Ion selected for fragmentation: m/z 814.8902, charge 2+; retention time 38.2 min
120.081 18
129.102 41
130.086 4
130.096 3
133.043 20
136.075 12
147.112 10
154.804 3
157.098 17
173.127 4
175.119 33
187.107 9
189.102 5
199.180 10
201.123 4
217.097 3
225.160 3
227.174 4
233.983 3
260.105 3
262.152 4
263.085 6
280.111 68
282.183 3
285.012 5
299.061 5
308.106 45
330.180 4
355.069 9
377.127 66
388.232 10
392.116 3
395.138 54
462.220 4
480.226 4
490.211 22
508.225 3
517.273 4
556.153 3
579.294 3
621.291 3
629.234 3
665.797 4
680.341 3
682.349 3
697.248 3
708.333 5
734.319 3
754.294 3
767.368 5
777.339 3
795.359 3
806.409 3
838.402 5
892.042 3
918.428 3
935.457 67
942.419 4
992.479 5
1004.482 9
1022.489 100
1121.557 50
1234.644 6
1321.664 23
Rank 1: C[Carbamidomethyl]FSLVSPASYENVR
Conf.: near certain, 99%
Mods: carbamidomethylation on C1
Calculated mass: 1627.7664 Da
Share of listed intensity explained: 76%
Residues whose order the peaks leave open: C1-F2, N12-V13
Ions assigned: y9 at 1022.489, a2 at 280.111, y8 at 935.457, b3-18 at 377.127, b3 at 395.138, y10 at 1121.557, b2 at 308.106, y1 at 175.119, y12 at 1321.664, b4-18 at 490.211, a1 at 133.043, immonium F at 120.081, immonium Y at 136.075, y3 at 388.232, y9-18 at 1004.482, internal VS at 187.107, y11 at 1234.644, y6 at 767.368, y7 at 838.402, y4 at 517.273, internal SL at 201.123, internal SL-28 at 173.127, a4 at 480.226, y8-17 at 918.428, b4 at 508.225, y5 at 680.341

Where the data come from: The material is from Homo sapiens. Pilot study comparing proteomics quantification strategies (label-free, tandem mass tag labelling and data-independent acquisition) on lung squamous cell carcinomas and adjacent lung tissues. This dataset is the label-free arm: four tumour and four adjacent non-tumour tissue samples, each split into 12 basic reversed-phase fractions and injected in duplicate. Conditions of this sample: material: lung tissue; clinical group: lung squamous cell carcinoma tumor; method: label-free LC-MS/MS, Q Exactive, basic reversed-phase fractionation; fraction: bRPLC fraction 11. Precursors were fragmented using HCD.